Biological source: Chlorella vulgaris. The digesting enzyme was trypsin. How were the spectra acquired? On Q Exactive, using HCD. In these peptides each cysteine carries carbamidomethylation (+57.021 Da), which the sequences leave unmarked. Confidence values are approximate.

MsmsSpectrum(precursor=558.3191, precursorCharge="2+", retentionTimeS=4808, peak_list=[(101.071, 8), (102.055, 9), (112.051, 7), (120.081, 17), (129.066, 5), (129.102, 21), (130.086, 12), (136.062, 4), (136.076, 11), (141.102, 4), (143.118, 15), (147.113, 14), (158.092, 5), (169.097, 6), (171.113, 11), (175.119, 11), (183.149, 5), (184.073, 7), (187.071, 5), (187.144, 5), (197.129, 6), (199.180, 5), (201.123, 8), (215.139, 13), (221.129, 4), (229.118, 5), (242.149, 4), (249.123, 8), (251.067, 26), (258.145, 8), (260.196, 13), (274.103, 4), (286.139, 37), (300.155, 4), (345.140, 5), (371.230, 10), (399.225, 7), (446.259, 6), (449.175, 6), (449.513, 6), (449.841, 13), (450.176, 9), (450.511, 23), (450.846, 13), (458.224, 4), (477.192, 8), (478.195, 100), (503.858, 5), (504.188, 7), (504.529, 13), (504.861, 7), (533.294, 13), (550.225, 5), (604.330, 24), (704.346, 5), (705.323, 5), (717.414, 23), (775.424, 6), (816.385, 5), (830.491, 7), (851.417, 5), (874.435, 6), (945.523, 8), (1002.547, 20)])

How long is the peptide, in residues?
Number of residues: 11.

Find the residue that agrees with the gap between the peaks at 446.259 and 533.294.
Spacing 87.035 -> serine (S), residue mass 87.032.

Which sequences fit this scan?
IGDLLASGELK - high, 99%

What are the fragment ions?
b3 (286.139), y6 (604.330), y7 (717.414), y1-H2O (129.102), y10 (1002.547), a2 (143.118), y1 (147.113), y2 (260.196), y5 (533.294), y1-NH3 (130.086), b2 (171.113), y3-H2O (371.230), imm(E) (102.055), a3 (258.145), y9 (945.523), y8 (830.491), b4 (399.225), y4 (446.259), ASGE internal (345.140), SGE internal (274.103), GEL internal (300.155)

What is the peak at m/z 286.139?
That's b3 at m/z 286.139, in other words the first 3 residues (IGD), charge 1+.

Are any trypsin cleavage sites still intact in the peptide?
No missed cleavages.

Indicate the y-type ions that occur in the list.
y1, y2, y4, y5, y6, y7, y8, y9 and y10.

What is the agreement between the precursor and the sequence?
m/z calculated: 558.3190. Resulting error: +0.2 ppm.